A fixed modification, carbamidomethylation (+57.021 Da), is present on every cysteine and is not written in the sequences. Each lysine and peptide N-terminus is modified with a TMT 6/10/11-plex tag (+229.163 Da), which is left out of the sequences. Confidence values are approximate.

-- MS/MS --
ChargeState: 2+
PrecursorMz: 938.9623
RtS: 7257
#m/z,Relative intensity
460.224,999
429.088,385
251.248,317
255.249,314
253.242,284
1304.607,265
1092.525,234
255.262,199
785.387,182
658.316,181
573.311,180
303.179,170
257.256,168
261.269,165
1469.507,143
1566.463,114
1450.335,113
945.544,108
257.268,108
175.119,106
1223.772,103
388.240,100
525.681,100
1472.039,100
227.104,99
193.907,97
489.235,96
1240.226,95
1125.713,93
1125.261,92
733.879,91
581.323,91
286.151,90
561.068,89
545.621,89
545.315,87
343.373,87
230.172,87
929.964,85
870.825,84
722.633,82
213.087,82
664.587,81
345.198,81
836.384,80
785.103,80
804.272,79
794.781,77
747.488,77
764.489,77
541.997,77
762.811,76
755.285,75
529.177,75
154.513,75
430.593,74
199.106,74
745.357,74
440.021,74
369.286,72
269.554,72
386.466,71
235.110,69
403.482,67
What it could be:
- DDLPDYLASPEEQR (confident, 99%)
Calculated monoisotopic mass: 1875.9053 Da
Matched intensity: 35%
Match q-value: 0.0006
Taxon: Cyprinodon variegatus
Measured neutral mass: 1875.910 Da
Annotated peaks:
175.119: y1
230.172: tag ion
286.151: y2-NH3
303.179: y2
345.198: b1
460.224: b2
489.235: int. LPDY
545.315: a3
573.311: b3
658.316: y5
745.357: y6
785.387: b5
929.964: p-H2O(2+)
1092.525: y9
1304.607: y11

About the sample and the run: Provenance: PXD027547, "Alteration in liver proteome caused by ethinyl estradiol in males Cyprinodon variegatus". The biological source of the sample is Cyprinodon variegatus. Sample details: run type: fraction series; material: liver; sex: male; TMT mix: 5 ethinyl estradiol 100 ng/L pools and 5 solvent control (DMSO) pools; time: 7 days exposure. Cleaved with trypsin. Source instrument: LTQ Orbitrap Elite.